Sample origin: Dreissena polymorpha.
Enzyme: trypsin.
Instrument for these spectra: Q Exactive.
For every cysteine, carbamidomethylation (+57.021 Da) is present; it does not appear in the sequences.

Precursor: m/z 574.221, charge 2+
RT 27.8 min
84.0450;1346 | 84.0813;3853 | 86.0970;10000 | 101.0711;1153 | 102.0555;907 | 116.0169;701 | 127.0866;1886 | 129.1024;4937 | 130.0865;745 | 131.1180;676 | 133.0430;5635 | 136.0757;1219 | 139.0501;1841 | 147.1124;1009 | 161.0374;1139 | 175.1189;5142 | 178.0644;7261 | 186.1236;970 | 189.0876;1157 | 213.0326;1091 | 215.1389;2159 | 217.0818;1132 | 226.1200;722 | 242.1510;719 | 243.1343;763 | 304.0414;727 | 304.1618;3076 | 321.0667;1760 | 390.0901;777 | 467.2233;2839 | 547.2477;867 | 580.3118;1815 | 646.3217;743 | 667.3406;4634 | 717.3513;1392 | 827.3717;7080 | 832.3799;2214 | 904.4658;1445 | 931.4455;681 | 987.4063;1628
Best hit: CCCSLYER
Probability correct: 99%
Chemical formula: C44H70N14O16S3 | Share of listed intensity explained: 52% | Bonds covered: 7 of 7 | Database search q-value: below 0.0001 | Precursor neutral mass: 1146.427 Da | Stretches of unproven order: none
What each peak is: 84.0450 = immonium E-H2O, 86.0970 = immonium L/I, 102.0555 = immonium E, 133.0430 = a1, 136.0757 = immonium Y, 175.1189 = y1, 304.1618 = y2, 321.0667 = b2, 467.2233 = y3, 580.3118 = y4, 667.3406 = y5, 827.3717 = y6, 987.4063 = y7